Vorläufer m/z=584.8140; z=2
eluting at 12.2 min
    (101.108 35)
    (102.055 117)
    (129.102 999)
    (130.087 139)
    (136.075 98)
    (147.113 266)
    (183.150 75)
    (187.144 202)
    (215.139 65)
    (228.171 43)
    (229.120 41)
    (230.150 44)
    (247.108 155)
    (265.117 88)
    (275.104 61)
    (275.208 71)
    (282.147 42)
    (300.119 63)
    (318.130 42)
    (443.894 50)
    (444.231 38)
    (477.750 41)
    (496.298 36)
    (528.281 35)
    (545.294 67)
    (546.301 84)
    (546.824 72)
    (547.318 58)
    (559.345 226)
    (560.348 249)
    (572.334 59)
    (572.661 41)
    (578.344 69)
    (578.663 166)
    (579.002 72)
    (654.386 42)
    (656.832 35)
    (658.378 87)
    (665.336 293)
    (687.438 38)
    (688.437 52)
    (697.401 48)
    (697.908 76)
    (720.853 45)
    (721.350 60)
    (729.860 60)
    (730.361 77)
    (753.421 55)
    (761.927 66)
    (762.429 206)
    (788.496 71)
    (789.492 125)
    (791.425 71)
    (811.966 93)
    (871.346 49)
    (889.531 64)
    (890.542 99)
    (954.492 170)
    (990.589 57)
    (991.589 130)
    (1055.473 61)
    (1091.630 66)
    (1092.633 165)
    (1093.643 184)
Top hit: TLYNTVSDKK
P(correct): 90%
Elemental formula: C51H85N13O18; Calculated monoisotopic mass: 1167.6136 Da; Precursor error: -0.1 ppm; Cleavages seen: 4 of 9; Protein match: UDP-glucose 6-dehydrogenase (Celly_1354, F0RHE0); Measured neutral mass: 1167.613 Da; Order not shown by the fragments: T1-L2, N4-D8
Assigned peaks: imm K (101.108); y1-H2O (129.102); y1-NH3 (130.087); imm Y (136.075); y1 (147.113); a2 (187.144); b2 (215.139); y2 (275.208); y8++ (477.750); y7 (791.425); y8 (954.492)
Looks chimeric with: KVESTITTTTKPTTIK (3+), giving b2 (228.171); b5 (545.294); y5 (559.345); b6 (658.378); y6 (687.438); y8 (889.531); y9 (990.589); y10 (1091.630)

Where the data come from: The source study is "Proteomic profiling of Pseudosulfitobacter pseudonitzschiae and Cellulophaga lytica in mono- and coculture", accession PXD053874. Species listed for the study: Cellulophaga lytica and Pseudosulfitobacter pseudonitzschiae. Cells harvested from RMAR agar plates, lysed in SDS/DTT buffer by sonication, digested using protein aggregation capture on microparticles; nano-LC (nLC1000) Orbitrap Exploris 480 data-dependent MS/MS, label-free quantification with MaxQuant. Experimental condition: material: cells from agar colonies; medium: RMAR agar (1.2% agar). Proteins were proteolysed with trypsin. The mass spectrometer used was Orbitrap Exploris 480, with HCD as the fragmentation method.